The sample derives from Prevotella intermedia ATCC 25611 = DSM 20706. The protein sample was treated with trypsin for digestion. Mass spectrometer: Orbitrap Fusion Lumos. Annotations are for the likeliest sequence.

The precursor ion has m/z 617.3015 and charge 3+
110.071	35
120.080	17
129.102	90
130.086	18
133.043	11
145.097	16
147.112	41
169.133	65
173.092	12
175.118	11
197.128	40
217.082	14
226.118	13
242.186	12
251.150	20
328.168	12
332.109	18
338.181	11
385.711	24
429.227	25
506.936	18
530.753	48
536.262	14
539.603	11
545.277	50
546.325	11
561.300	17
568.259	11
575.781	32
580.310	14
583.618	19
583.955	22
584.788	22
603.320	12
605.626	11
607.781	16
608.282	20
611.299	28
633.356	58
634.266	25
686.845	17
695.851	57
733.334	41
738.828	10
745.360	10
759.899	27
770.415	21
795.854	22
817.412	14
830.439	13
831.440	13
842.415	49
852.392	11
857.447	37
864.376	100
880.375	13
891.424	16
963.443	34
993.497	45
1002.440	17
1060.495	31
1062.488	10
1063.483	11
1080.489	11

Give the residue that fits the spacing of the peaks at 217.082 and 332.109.
Spacing 115.027 -> aspartate (D), residue mass 115.027.

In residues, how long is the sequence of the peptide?
The peptide has 17 residues.

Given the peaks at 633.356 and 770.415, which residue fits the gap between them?
The distance between the peaks is 137.059, which fits the residue mass of histidine (H), 137.059.

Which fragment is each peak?
129.102: y1-H2O; 633.356: y6; 695.851: y13++; 545.277: y15+++; 147.112: y1; 857.447: y8; 110.071: imm H; 611.299: precursor-H2O+++; 759.899: y14++; 429.227: y8++; 385.711: y7++; 583.955: y16+++ iso1; 795.854: b15++; 770.415: y7; 583.618: y16+++; 130.086: y1-NH3; 332.109: b3; 506.936: y14+++; 120.080: imm F; 686.845: y13-H2O++; 817.412: y15++; 217.082: b2; 880.375: b8; 242.186: y2-H2O; 546.325: y5; 1080.489: b10; 852.392: b16++; 338.181: internal LSH; 738.828: b14++

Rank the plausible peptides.
TN(deam)DKGEFSLSHSTANLK
Reliability: near certain
Close rivals: none